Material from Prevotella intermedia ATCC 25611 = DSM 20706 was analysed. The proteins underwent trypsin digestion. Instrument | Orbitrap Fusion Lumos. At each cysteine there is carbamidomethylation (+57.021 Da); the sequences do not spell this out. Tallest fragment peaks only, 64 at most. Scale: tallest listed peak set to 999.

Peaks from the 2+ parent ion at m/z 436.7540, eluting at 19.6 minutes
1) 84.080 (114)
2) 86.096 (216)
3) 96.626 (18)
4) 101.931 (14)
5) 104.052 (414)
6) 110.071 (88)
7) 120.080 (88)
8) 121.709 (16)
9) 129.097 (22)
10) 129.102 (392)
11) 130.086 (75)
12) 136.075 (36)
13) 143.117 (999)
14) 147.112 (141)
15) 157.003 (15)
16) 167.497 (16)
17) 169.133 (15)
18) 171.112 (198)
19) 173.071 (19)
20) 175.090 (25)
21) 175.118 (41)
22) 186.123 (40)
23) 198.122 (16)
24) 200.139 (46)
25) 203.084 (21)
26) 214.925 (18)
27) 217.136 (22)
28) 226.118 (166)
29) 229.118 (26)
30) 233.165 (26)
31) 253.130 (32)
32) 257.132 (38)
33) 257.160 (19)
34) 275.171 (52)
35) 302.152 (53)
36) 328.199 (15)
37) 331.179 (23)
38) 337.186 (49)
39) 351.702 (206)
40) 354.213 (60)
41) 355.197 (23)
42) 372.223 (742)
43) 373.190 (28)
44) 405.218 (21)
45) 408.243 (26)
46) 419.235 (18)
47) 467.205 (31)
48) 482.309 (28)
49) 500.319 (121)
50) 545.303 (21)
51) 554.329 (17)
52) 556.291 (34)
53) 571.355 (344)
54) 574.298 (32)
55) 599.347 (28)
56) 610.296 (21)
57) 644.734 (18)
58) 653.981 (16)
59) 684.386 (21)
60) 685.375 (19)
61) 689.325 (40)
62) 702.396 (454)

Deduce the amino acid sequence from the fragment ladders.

The precursor is at m/z 436.7540, its charge is 2+, and its neutral mass is 871.493 Da.

Series: y; read from: C-terminus; start: water plus a proton (19.018):
y1 147.112: +128.094 = K
y2 275.171: +128.059 = Q
y3 372.223: +97.052 = P
y4 500.319: +128.096 = K
y5 571.355: +71.036 = A
y6 702.396: +131.041 = M
End of the y ladder to MH+: 170.10 = perhaps A + V, or G + L/I (order unknown)

The b ladder begins at 1.007 (a proton) and is read from the N-terminus:
b2 171.112: +170.105 = perhaps A + V, or G + L/I (order unknown)
b3 302.152: +131.040 = M
b4 373.190: +71.038 = A

What the steps support is [gap 170.105]MAKPQK; they leave the rest open.

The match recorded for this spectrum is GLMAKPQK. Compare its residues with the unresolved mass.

GL accounts for the 170.105 gap (calc. 170.106).
Calculated mass 871.495 Da; observed 871.493 Da.

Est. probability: 0.99
Fragment matches:
| m/z | ion |
|---|---|
| 84.08 | imm K-NH3 |
| 86.10 | imm L/I |
| 104.05 | imm M |
| 129.10 | y1-H2O+ |
| 130.09 | y1-NH3+ |
| 143.12 | a2+ |
| 147.11 | y1+ |
| 171.11 | b2+ |
| 175.09 | internal-MA-CO |
| 198.12 | internal-PQ-CO |
| 200.14 | internal-AK |
| 203.08 | internal-MA |
| 226.12 | internal-PQ |
| 257.16 | y2-H2O+ |
| 275.17 | y2+ |
| 302.15 | b3+ |
| 331.18 | internal-MAK |
| 351.70 | y6++ |
| 354.21 | y3-H2O+ |
| 355.20 | y3-NH3+ |
| 372.22 | y3+ |
| 373.19 | b4+ |
| 408.24 | y7++ |
| 482.31 | y4-H2O+ |
| 500.32 | y4+ |
| 554.33 | y5-NH3+ |
| 571.36 | y5+ |
| 685.38 | y6-NH3+ |
| 702.40 | y6+ |